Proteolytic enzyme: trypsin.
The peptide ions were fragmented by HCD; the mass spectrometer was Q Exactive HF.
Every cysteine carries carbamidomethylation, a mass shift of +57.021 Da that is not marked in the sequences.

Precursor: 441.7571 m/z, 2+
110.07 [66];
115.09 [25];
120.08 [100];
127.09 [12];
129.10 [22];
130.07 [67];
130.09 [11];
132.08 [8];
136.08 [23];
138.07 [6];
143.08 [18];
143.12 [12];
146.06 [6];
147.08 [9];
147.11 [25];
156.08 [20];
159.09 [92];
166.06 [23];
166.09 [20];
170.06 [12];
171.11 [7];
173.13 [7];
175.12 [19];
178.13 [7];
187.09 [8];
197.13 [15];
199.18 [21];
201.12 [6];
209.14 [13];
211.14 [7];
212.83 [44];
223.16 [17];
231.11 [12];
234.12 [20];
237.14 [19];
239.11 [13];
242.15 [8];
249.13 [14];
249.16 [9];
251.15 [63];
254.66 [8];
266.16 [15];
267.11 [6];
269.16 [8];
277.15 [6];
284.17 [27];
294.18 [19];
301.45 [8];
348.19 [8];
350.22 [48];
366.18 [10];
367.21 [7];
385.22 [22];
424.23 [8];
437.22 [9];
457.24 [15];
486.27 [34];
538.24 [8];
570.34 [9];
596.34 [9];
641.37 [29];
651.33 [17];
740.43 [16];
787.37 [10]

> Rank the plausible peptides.
* AAVALYFK, probability 99%

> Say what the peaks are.
immonium F = 120.08 | y5 = 641.37 | y1 = 147.11 | a2 = 115.09 | immonium Y = 136.08 | y1-H2O = 129.10 | y2 = 294.18 | b2 = 143.08 | y6 = 740.43 | y3 = 457.24 | y1-NH3 = 130.09 | y4 = 570.34 | internal ALY = 348.19 | b3 = 242.15 | y2-NH3 = 277.15
Further peaks fit a co-eluting peptide: LHVWDWTTHK/3 at m/z 441.56, with b2 = 251.15 | y2 = 284.17 | b3 = 350.22 | y3 = 385.22 | y4 = 486.27 | b5 = 651.33 | y6 = 787.37